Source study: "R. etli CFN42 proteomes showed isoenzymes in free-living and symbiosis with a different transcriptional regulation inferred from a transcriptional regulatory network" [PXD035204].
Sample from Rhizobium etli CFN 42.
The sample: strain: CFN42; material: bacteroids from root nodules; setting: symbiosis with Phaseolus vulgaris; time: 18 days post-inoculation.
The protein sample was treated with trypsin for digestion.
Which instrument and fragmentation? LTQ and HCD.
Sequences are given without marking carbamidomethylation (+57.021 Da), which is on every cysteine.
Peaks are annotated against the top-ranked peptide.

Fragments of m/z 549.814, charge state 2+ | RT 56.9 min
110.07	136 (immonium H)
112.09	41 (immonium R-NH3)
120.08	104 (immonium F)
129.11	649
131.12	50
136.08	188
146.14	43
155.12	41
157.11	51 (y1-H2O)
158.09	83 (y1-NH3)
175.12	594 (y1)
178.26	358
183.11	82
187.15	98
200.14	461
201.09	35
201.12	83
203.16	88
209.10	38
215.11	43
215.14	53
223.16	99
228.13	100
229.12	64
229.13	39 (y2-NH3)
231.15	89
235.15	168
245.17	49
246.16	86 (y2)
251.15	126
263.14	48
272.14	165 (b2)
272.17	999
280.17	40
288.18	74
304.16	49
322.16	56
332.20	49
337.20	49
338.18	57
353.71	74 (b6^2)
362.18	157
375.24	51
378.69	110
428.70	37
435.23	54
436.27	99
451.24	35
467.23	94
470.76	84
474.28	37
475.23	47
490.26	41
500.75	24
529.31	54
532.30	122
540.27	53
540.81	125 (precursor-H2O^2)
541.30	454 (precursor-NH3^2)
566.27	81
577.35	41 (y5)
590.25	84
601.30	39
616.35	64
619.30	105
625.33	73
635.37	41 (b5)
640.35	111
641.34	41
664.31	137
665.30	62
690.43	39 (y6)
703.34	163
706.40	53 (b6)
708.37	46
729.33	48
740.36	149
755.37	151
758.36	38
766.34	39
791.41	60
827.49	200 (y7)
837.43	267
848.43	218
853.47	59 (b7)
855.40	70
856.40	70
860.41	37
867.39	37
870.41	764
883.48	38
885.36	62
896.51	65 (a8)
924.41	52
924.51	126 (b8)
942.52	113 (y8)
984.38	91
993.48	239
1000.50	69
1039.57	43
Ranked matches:
1. RDHLLAFAR: firm
Backbone bonds with an ion: 8 of 8
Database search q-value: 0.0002
From protein: Maltooligosyl trehalose synthase protein (RHE_PE00008, Q2K002)
Protein's organism: Rhizobium etli
Residues whose order the peaks leave open: none